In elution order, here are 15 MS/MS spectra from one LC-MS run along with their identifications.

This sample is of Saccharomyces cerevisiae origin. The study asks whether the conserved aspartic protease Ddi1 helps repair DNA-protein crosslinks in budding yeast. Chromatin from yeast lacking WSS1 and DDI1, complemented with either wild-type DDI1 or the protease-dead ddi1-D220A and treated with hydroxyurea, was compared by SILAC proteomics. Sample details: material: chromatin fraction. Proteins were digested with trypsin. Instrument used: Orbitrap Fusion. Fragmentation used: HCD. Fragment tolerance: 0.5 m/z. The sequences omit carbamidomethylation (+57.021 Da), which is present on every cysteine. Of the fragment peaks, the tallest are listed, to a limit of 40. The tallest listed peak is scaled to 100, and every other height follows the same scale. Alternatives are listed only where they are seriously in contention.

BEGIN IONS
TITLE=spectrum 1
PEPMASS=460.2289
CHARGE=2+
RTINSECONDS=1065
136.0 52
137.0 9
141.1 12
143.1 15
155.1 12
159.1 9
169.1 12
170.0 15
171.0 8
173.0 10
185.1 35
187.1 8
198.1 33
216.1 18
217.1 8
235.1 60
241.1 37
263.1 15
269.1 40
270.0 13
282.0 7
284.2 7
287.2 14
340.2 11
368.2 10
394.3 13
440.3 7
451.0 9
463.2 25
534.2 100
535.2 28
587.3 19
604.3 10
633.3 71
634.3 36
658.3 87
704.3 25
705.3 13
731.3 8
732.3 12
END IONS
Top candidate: GGTAVAYDR[+10.0083] [0.99]
Annotation: 136.0 [immonium Y] | 185.1 [y1] | 198.1 [b3-H2O] | 216.1 [b3] | 269.1 [b4-H2O] | 287.2 [b4] | 368.2 [b5-H2O] | 440.3 [b6-NH3] | 463.2 [y3] | 534.2 [y4] | 535.2 [y4 iso1] | 633.3 [y5] | 634.3 [y5 iso1] | 704.3 [y6] | 705.3 [y6 iso1]

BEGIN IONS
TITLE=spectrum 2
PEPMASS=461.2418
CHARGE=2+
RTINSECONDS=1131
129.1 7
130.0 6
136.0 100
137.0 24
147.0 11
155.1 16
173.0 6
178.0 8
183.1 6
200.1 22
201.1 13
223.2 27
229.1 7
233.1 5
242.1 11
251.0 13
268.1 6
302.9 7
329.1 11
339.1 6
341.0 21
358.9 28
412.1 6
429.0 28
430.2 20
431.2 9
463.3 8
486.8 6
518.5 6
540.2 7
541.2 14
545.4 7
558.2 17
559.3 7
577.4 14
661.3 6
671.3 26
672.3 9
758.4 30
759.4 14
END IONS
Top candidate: YSIQTSSK[+8.0142] [0.99]
Annotation: 155.1 [y1] | 223.2 [a2] | 233.1 [b2-H2O] | 242.1 [y2] | 251.0 [b2] | 329.1 [y3] | 412.1 [y4-H2O] | 430.2 [y4] | 540.2 [y5-H2O] | 541.2 [y5-NH3] | 558.2 [y5] | 559.3 [y5 iso1] | 671.3 [y6] | 672.3 [y6 iso1] | 758.4 [y7] | 759.4 [y7 iso1]

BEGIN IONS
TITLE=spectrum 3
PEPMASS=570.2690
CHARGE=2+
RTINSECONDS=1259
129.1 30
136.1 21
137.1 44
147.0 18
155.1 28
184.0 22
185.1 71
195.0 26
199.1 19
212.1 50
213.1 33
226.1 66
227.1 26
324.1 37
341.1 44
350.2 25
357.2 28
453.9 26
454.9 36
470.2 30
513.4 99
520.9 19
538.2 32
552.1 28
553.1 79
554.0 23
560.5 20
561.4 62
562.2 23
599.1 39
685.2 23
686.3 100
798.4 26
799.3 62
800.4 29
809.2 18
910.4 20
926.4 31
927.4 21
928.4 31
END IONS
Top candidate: NPELSEEDAK[+8.0142] [0.99]
Annotation: 137.1 [y1-H2O] | 155.1 [y1] | 184.0 [a2] | 195.0 [b2-NH3] | 212.1 [b2] | 226.1 [y2] | 324.1 [b3-NH3 or y3-NH3] | 341.1 [y3 or b3] | 470.2 [y4] | 513.4 [y9^2] | 561.4 [parent-H2O^2] | 562.2 [parent-NH3^2] | 599.1 [y5] | 686.3 [y6] | 799.3 [y7] | 800.4 [y7 iso1] | 910.4 [y8-H2O] | 928.4 [y8]

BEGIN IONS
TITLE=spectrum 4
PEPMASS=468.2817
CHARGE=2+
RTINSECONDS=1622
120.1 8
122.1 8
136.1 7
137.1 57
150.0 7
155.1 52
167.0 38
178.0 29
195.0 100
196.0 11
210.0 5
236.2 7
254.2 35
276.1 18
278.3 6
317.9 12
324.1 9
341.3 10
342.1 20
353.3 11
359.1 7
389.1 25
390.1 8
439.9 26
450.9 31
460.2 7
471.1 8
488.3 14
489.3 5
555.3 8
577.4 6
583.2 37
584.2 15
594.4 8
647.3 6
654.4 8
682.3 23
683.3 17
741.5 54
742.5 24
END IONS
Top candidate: GHFQLVVK[+8.0142] [0.99]
Annotation: 120.1 [immonium F] | 137.1 [y1-H2O] | 155.1 [y1] | 167.0 [a2] | 178.0 [b2-NH3] | 195.0 [b2] | 236.2 [y2-H2O] | 254.2 [y2] | 324.1 [b3-H2O] | 342.1 [b3] | 353.3 [y3] | 439.9 [y7^2] | 555.3 [a5] | 577.4 [y5-NH3] | 583.2 [b5] | 584.2 [b5 iso1] | 594.4 [y5] | 654.4 [a6] | 682.3 [b6] | 741.5 [y6] | 742.5 [y6 iso1]

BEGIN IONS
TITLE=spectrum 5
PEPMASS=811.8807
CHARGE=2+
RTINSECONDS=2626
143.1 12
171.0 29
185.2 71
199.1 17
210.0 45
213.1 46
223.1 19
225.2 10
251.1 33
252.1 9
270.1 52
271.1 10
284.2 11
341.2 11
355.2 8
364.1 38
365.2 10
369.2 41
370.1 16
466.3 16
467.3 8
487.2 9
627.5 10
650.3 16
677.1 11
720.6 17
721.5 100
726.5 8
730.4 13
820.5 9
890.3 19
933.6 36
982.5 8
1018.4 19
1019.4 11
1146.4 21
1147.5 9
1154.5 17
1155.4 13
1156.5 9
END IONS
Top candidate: SYLIQQCGMEEVR[+10.0083] [0.99]
Annotation: 185.2 [y1] | 223.1 [a2] | 251.1 [b2] | 284.2 [y2] | 364.1 [b3] | 365.2 [b3 iso1] | 730.4 [y6] | 890.3 [y7] | 1018.4 [y8] | 1019.4 [y8 iso1] | 1146.4 [y9] | 1147.5 [y9 iso1]

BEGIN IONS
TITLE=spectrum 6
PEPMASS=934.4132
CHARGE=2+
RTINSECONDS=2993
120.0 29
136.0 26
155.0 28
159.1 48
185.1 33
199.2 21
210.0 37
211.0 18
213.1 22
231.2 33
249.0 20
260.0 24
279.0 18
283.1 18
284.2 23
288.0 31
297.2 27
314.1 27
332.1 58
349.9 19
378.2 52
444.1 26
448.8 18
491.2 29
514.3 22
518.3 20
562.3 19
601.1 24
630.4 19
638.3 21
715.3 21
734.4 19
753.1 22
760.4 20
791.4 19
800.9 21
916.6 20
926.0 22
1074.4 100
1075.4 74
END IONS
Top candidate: FTTWNGSPFDNSTEEK[+8.0142] [0.99]
Annotation: 155.0 [y1] | 159.1 [immonium W] | 231.2 [b2-H2O] | 249.0 [b2] | 284.2 [y2] | 332.1 [b3-H2O] | 349.9 [b3] | 514.3 [y4] | 518.3 [b4-H2O] | 601.1 [y5] | 715.3 [y6] | 1074.4 [y9] | 1075.4 [y9 iso1]

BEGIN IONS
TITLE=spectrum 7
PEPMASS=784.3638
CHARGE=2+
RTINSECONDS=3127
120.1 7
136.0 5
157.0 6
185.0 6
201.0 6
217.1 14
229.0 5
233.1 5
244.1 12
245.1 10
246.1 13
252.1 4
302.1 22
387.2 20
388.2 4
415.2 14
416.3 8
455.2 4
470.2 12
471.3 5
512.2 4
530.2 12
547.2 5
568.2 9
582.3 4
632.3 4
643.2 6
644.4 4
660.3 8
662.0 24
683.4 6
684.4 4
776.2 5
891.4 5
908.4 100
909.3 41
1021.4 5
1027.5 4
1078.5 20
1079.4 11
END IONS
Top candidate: MNPFGIPQDEYTR [0.99]
Annotation: 120.1 [immonium F] | 136.0 [immonium Y] | 157.0 [y1-H2O] | 229.0 [b2-NH3] | 246.1 [b2] | 530.2 [b5-NH3] | 547.2 [b5] | 568.2 [y4] | 632.3 [a6] | 643.2 [b6-NH3] | 660.3 [b6] | 662.0 [y11^2] | 683.4 [y5] | 891.4 [y7-NH3] | 908.4 [y7] | 909.3 [y7 iso1] | 1021.4 [y8] | 1078.5 [y9] | 1079.4 [y9 iso1]

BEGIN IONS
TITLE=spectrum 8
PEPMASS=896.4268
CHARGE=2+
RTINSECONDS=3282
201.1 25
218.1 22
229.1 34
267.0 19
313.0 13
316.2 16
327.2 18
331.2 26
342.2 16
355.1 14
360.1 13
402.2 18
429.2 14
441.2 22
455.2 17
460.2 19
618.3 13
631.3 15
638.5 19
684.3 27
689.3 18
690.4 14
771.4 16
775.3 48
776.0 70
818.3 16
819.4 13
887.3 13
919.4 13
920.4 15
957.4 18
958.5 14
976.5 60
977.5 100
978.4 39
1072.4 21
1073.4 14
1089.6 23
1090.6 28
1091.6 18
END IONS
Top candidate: IGSSVEFDWCAVNTAK[+8.0142] [0.85]
Annotation: 327.2 [y3 or b4-H2O] | 441.2 [y4] | 771.4 [y7] | 887.3 [parent-H2O^2] | 957.4 [y8] | 1072.4 [y9] | 1073.4 [y9 iso1]

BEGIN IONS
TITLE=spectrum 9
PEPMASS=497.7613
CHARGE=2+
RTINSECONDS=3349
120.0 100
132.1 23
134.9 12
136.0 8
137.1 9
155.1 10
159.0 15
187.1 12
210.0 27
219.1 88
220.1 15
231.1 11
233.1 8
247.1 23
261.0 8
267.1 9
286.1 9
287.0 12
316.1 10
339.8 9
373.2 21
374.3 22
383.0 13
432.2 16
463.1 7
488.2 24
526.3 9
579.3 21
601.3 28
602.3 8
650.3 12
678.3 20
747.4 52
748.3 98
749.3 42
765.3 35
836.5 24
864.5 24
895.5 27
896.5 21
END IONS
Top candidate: VFFLDSMK[+8.0142] [0.99]
Annotation: 120.0 [immonium F] | 137.1 [y1-H2O] | 155.1 [y1] | 219.1 [a2] | 247.1 [b2] | 286.1 [y2] | 373.2 [y3] | 488.2 [y4] | 601.3 [y5] | 602.3 [y5 iso1] | 748.3 [y6] | 749.3 [y6 iso1] | 895.5 [y7]

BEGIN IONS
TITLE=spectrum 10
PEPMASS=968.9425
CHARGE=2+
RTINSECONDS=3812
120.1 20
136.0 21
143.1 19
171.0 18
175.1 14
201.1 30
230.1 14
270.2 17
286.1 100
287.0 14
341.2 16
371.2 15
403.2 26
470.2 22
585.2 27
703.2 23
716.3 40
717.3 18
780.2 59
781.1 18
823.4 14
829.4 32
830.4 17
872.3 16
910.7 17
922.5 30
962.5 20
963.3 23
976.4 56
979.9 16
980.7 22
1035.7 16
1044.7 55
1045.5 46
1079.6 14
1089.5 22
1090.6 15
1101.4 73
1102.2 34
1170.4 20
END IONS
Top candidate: VADLSDCSLFIMDEADK[+8.0142] [0.99]
Annotation: 120.1 [immonium F] | 143.1 [a2] | 171.0 [b2] | 270.2 [y2] | 286.1 [b3] | 341.2 [y3] | 371.2 [a4] | 470.2 [y4] | 585.2 [y5] | 716.3 [y6] | 717.3 [y6 iso1] | 829.4 [y7] | 830.4 [y7 iso1] | 976.4 [y8] | 1089.5 [y9] | 1090.6 [y9 iso1]

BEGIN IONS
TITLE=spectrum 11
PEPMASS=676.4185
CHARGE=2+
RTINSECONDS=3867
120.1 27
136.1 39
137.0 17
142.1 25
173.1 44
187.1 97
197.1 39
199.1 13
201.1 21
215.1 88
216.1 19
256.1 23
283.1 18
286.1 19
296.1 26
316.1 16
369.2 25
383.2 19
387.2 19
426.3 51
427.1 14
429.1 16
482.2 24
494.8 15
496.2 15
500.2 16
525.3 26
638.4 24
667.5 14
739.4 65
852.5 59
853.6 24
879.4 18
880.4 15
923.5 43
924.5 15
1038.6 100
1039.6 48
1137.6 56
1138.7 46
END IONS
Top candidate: ITVDALTLVGITK[+8.0142] [0.99]
Annotation: 187.1 [a2] | 197.1 [b2-H2O] | 215.1 [b2] | 256.1 [y2] | 286.1 [a3] | 296.1 [b3-H2O] | 369.2 [y3] | 426.3 [y4] | 427.1 [y4 iso1] | 429.1 [b4] | 482.2 [b5-H2O] | 500.2 [b5] | 525.3 [y5] | 638.4 [y6] | 667.5 [parent-H2O^2] | 739.4 [y7] | 852.5 [y8] | 853.6 [y8 iso1] | 923.5 [y9] | 924.5 [y9 iso1] | 1038.6 [y10] | 1039.6 [y10 iso1] | 1137.6 [y11] | 1138.7 [y11 iso1]

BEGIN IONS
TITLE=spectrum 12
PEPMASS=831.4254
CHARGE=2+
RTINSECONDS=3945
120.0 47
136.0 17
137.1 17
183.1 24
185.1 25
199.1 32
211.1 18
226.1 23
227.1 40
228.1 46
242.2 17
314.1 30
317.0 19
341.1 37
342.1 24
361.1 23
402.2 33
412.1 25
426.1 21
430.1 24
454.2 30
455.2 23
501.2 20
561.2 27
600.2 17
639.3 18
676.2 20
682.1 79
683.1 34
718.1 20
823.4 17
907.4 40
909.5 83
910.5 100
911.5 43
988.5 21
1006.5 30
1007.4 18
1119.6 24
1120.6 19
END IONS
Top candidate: GAMGIILVYDVTDER[+10.0083] [0.99]
Annotation: 136.0 [immonium Y] | 185.1 [y1] | 242.2 [b3-H2O] | 314.1 [y2] | 317.0 [b4] | 402.2 [a5] | 412.1 [y3-NH3 or b5-H2O] | 430.1 [b5] | 454.2 [y7^2] | 823.4 [parent-NH3^2] | 907.4 [y7] | 988.5 [y8-H2O] | 1006.5 [y8] | 1007.4 [y8 iso1] | 1119.6 [y9] | 1120.6 [y9 iso1]

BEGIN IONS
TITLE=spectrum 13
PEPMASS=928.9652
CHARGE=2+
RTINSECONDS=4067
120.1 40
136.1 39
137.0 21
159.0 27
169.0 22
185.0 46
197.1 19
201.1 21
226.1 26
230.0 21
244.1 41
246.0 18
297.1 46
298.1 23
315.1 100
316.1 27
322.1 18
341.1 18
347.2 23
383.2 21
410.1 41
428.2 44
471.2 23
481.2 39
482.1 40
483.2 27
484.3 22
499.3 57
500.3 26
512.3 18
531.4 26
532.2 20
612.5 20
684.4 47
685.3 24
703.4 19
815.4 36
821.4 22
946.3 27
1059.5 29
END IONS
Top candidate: ENALAIGELMMGTEEIK[+8.0142] [0.99]
Annotation: 226.1 [b2-H2O] | 244.1 [b2] | 297.1 [b3-H2O] | 315.1 [b3] | 410.1 [b4-H2O] | 428.2 [b4] | 471.2 [a5] | 481.2 [b5-H2O] | 482.1 [b5-NH3] | 499.3 [b5] | 612.5 [b6] | 684.4 [y6] | 685.3 [y6 iso1] | 815.4 [y7] | 946.3 [y8] | 1059.5 [y9]

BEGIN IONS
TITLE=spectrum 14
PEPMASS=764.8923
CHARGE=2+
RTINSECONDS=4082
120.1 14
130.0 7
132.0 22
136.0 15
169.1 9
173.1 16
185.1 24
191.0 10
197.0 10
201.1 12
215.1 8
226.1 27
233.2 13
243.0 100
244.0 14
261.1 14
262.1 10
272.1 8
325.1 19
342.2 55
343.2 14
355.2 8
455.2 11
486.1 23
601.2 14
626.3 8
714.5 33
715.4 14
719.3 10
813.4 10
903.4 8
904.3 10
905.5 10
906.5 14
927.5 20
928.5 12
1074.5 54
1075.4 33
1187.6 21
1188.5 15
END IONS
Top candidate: NQVIFNVLDWDR[+10.0083] [0.99]
Annotation: 120.1 [immonium F] | 185.1 [y1] | 215.1 [a2] | 226.1 [b2-NH3] | 243.0 [b2] | 325.1 [b3-NH3] | 342.2 [b3] | 455.2 [b4] | 486.1 [y3] | 601.2 [y4] | 714.5 [y5] | 715.4 [y5 iso1] | 813.4 [y6] | 927.5 [y7] | 1074.5 [y8] | 1075.4 [y8 iso1] | 1187.6 [y9] | 1188.5 [y9 iso1]

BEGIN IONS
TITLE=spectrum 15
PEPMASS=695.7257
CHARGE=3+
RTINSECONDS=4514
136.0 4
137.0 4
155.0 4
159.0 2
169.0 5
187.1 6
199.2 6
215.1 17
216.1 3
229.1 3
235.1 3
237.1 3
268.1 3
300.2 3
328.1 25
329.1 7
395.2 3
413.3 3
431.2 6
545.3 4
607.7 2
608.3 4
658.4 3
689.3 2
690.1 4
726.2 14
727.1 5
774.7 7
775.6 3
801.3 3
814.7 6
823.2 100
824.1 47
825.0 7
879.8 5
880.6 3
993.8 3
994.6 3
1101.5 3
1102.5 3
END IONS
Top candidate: VDLIPPHVLEQWLNYLK[+8.0142] [0.99]
Annotation: 136.0 [immonium Y] | 155.0 [y1] | 159.0 [immonium W] | 187.1 [a2] | 215.1 [b2] | 268.1 [y2] | 300.2 [a3] | 328.1 [b3] | 431.2 [y3] | 545.3 [y4] | 658.4 [y5] | 726.2 [y11^2] | 823.2 [y13^2] | 1101.5 [y8] | 1102.5 [y8 iso1]